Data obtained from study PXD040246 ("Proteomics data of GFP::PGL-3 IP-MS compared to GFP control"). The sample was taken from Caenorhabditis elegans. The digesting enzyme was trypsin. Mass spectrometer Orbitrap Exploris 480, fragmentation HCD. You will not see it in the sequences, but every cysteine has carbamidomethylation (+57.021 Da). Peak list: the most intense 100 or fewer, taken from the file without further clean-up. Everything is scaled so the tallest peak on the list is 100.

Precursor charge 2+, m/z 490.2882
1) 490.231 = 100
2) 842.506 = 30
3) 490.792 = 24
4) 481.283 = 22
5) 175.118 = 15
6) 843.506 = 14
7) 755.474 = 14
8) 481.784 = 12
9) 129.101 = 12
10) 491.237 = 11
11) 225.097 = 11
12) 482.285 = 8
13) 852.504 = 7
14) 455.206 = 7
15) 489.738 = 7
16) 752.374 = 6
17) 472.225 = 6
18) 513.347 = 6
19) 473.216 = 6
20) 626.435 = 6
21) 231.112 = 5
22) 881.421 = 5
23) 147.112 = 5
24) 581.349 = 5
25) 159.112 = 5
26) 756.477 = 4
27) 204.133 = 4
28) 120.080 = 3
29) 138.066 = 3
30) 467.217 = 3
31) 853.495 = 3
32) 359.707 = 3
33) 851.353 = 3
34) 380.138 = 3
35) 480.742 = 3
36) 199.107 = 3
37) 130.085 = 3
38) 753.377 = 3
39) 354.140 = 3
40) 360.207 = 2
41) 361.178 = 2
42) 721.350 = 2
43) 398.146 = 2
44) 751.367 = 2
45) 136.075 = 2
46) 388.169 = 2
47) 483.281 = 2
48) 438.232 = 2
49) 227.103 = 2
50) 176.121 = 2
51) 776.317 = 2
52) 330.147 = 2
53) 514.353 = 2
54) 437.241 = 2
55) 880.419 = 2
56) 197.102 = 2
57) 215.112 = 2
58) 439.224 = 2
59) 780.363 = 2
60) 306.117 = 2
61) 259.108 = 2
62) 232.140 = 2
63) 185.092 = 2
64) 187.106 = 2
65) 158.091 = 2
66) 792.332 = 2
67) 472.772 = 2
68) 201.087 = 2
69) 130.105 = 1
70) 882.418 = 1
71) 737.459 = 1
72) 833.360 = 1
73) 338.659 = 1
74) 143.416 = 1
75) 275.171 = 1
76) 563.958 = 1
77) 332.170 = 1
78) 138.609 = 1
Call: HSELPLKR
Probability: 0.99
Mods: none
Precursor error: +0.8 ppm
Intensity explained: 34%
Bonds covered: 5 of 7
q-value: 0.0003
Protein match: UDP-Glucose Glycoprotein glucosylTransferase (uggt-1, Q9GPA0)
Location: 986-993
Taxon: Caenorhabditis elegans
Matched peaks: 175.118 is y1 +R, 513.347 is y4 +PLK, 626.435 is y5 +L, 755.474 is y6 +E, 842.506 is y7 +S, 225.097 is b2 +HS, 354.140 is b3 +E, 467.217 is b4 +L, 158.091 is y1-NH3, 737.459 is y6-H2O, 197.102 is a2, 481.283 is prec-H2O++, 176.121 is y1 isotope, 481.784 is prec-H2O++ isotope, 482.285 is prec-H2O++ 2nd isotope, 514.353 is y4 isotope, 756.477 is y6 isotope, 843.506 is y7 isotope